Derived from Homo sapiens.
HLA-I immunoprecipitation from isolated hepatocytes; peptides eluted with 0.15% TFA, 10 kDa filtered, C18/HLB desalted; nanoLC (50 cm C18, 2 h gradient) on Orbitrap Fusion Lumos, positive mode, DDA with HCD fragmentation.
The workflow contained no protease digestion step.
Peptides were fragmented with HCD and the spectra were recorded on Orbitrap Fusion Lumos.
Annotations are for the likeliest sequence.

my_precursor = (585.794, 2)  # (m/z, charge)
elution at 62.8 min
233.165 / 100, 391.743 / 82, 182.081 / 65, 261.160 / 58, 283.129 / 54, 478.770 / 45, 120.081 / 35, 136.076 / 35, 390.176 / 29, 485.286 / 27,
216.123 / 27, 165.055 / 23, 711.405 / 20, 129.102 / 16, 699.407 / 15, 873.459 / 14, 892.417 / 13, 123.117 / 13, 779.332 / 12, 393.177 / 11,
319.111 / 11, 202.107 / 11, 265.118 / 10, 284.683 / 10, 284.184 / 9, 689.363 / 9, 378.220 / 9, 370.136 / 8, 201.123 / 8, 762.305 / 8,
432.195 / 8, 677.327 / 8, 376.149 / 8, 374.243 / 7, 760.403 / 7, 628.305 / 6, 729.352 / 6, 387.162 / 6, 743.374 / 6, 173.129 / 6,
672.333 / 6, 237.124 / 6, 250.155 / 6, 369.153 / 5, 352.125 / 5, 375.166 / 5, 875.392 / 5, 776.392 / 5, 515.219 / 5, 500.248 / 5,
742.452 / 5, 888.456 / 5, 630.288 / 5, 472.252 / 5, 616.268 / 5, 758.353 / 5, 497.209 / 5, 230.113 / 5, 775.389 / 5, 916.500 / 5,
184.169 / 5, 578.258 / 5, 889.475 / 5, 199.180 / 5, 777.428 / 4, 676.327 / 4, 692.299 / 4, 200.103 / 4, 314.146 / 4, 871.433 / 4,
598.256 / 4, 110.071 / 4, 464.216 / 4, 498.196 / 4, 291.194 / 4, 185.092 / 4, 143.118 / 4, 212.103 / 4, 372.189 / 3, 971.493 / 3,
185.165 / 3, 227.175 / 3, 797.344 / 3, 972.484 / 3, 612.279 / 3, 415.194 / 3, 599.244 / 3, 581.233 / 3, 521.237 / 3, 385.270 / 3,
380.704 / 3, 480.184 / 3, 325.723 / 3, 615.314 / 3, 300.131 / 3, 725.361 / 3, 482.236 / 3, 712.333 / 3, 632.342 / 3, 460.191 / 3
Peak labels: 120.081 -> immonium F | 136.076 -> immonium Y | 173.129 -> internal IS-CO | 182.081 -> y1 | 199.180 -> internal II-CO | 200.103 -> internal AQ | 201.123 -> internal IS | 212.103 -> internal QT-H2O | 227.175 -> internal II | 230.113 -> internal QT | 233.165 -> a2 | 261.160 -> b2 | 265.118 -> y2-H2O | 283.129 -> y2 | 300.131 -> internal NGGA | 314.146 -> internal GGAQ | 372.189 -> internal ISNG | 374.243 -> b3 | 393.177 -> y3-H2O | 464.216 -> y4-H2O | 521.237 -> y5-H2O | 578.258 -> y6-H2O | 615.314 -> b6-NH3 | 632.342 -> b6 | 672.333 -> b7-NH3 | 689.363 -> b7 | 692.299 -> y7-H2O | 743.374 -> b8-NH3 | 760.403 -> b8 | 779.332 -> y8-H2O | 797.344 -> y8 | 871.433 -> b9-NH3 | 888.456 -> b9 | 892.417 -> y9-H2O | 971.493 -> b10-H2O | 972.484 -> b10-NH3
Best candidate: FIISNGGAQTY - 0.99
Chemical formula: C53H79N13O17
Matched intensity: 47%
Bond coverage: 7 of 10
Species: Homo sapiens
Observed mass: 1169.573 Da